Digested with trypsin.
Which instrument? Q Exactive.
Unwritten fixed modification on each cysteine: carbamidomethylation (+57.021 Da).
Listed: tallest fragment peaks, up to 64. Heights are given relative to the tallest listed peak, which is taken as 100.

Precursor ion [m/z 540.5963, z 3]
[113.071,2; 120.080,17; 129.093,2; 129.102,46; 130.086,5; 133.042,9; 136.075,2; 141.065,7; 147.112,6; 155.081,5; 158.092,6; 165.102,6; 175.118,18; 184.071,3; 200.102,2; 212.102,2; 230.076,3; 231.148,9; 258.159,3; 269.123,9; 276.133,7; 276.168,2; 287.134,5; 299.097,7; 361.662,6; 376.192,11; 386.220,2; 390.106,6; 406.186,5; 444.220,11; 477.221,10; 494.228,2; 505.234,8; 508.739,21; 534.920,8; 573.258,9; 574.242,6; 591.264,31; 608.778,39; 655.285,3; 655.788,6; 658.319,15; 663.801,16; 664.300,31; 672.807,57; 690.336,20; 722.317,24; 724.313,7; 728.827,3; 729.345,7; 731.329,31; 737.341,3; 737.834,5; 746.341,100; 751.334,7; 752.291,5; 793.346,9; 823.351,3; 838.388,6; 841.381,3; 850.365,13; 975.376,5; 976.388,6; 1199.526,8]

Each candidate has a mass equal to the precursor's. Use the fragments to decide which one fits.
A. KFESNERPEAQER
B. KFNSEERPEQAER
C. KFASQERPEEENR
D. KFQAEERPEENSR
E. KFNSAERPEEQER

D; KFQAEERPEENSR. The b and y ion matches total 5 for A, 5 for B, 4 for C, 11 for D and 4 for E.

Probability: 99%
Peak labels: immonium F (120.08); y1-NH3 (158.09); y1 (175.12); int QA (200.10); b2-H2O (258.16); int FQ (276.13); b2 (276.17); y3 (376.19); b3-H2O (386.22); y10^3 (406.19); y7^2 (444.22); y4 (505.23); y8^2 (508.74); p-NH3^3 (534.92); y9^2 (573.26); y10^2 (608.78); y11-H2O^2 (663.80); y11-NH3^2 (664.30); y11^2 (672.81); y6 (731.33); y12-H2O^2 (737.34); y12-NH3^2 (737.83); y12^2 (746.34); y10-NH3 (1199.53)